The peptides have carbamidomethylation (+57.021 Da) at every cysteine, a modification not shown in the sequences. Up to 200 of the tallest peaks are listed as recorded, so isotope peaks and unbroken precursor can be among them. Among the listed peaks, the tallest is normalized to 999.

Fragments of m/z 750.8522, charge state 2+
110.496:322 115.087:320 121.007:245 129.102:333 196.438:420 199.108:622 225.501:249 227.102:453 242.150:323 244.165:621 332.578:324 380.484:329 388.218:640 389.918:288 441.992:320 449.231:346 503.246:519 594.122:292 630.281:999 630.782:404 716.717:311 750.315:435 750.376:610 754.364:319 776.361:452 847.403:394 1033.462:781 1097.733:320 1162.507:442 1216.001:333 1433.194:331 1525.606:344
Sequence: KWVQM(ox)SCYSAPK - weak, 60%
Observed mass: 1499.690 Da
Annotation: y2 at 244.17; b6 at 776.36; y1-18 at 129.10

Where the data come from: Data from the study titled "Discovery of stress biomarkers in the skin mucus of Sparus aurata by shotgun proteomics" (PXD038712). The sample derives from Sparus aurata. Sample conditions: material: skin mucus; treatment: hypoxia. Enzyme used for proteolysis: trypsin. Data were collected on Q Exactive.